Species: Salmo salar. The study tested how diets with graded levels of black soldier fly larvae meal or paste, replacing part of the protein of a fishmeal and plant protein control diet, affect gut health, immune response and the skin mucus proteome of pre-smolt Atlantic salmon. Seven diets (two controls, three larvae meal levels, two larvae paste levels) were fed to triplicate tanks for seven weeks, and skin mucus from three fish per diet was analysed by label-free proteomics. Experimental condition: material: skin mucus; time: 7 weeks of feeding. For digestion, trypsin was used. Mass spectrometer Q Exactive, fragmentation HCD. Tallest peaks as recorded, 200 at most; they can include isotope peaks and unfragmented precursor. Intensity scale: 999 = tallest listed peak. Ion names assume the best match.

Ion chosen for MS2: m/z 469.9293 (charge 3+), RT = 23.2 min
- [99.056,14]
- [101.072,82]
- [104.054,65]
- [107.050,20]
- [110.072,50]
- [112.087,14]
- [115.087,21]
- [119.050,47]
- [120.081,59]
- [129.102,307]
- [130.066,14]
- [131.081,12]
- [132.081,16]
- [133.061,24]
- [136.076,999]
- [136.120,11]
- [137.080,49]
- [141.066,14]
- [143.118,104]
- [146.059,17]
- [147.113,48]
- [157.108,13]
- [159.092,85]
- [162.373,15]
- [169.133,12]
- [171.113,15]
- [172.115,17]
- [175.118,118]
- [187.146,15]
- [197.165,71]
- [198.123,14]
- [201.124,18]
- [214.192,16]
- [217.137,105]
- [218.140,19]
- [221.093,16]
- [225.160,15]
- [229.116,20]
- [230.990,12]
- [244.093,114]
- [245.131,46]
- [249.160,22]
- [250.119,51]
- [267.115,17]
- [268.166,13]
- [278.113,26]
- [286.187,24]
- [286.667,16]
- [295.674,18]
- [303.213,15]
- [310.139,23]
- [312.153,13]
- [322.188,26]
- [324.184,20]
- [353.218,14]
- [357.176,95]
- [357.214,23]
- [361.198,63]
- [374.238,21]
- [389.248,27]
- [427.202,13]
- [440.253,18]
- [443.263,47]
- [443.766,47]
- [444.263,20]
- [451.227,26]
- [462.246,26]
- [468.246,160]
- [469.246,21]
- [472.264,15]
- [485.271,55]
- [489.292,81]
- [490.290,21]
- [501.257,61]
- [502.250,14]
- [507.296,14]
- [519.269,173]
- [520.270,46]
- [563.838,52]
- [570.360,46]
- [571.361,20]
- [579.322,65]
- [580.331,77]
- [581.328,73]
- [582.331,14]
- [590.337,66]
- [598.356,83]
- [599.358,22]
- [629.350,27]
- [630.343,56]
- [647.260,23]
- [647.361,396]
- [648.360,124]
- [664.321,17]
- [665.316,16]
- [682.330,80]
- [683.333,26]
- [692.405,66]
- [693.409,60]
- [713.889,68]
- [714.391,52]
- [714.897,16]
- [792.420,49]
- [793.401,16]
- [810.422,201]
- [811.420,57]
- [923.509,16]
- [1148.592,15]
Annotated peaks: 136.076 [imm Y], 647.361 [y5], 129.102 [y1-H2O], 810.422 [y6], 468.246 [b4-NH3], 648.360 [y5 M+1], 244.093 [internal-DQ], 357.176 [internal-LDQ], 159.092 [imm W], 598.356 [b5], 101.072 [imm Q], 489.292 [y3], 590.337 [y4], 501.257 [internal-GTWR], 811.420 [y6 M+1], 485.271 [b4], 137.080 [imm Y M+1], 792.420 [y6-H2O], 147.113 [y1], 570.360 [a5], 629.350 [y5-H2O], 286.187 [y2-NH3], 357.214 [b3], 599.358 [b5 M+1], 469.246 [b4-NH3 M+1], 324.184 [y5(2+)], 571.361 [a5 M+1], 229.116 [internal-LD], 201.124 [internal-LD-CO], 295.674 [y4(2+)], 923.509 [y7], 793.401 [y6-NH3], 286.667 [y4-H2O(2+)], 214.192 [a2], 221.093 [internal-YG], 472.264 [y3-NH3], 303.213 [y2], 225.160 [b2-NH3], 1148.592 [y9-H2O], 112.087 [imm R-NH3]
Peptide: KLDQLYGTWRK
Estimated probability: 99%
Modifications: none
Monoisotopic mass: 1406.7670 Da
Precursor error: -0.7 ppm
Backbone bonds with an ion: 8 of 10
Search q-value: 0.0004
Observed mass: 1406.766 Da
Order not fixed by the main ion series: K1-D3